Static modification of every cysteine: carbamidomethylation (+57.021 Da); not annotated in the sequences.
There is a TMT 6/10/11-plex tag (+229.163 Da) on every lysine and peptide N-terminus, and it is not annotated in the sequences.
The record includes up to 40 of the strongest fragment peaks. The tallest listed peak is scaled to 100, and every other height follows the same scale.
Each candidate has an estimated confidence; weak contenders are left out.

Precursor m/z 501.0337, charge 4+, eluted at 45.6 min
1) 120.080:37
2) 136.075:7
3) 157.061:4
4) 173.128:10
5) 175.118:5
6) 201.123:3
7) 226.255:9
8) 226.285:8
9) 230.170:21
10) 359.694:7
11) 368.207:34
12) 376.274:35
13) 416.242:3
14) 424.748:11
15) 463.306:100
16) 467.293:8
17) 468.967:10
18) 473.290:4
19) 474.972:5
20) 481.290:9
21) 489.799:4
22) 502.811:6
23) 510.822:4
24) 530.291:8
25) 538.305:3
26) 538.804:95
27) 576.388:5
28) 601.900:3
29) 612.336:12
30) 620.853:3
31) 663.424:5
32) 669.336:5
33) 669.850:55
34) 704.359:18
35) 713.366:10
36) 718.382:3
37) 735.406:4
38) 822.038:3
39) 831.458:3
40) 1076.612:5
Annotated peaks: 376.274 y1 +K, 463.306 y2 +S, 576.388 y3 +L, 663.424 y4 +S, 735.406 b4, 368.207 b4 2+, 424.748 b5 2+ +L, 481.290 b6 2+ +L, 538.804 b7 2+ +D, 612.336 b8 2+ +F, 669.850 b9 2+ +D, 713.366 b10 2+ +S, 718.382 b4-NH3, 359.694 b4-NH3 2+, 831.458 b5-NH3, 530.291 b7-NH3 2+, 704.359 b10-H2O 2+, 173.128 internal SL-CO, 201.123 internal SL, 120.080 Imm-F, 230.170 whole tag
Match: HRPDLLDFDSLSK
Confidence: confident
Close rivals: nothing close
Chemical formula: C84[13C]8H147N21[15N]2O26
Theoretical neutral mass: 2000.1097 Da
Intensity explained: 84%
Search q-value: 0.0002
Order taken from the database: H1-D4

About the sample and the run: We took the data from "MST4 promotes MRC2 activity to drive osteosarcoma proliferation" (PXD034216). This one is from Homo sapiens. Enzyme used for proteolysis: trypsin. The spectra come from Orbitrap Fusion, and fragmentation was by HCD.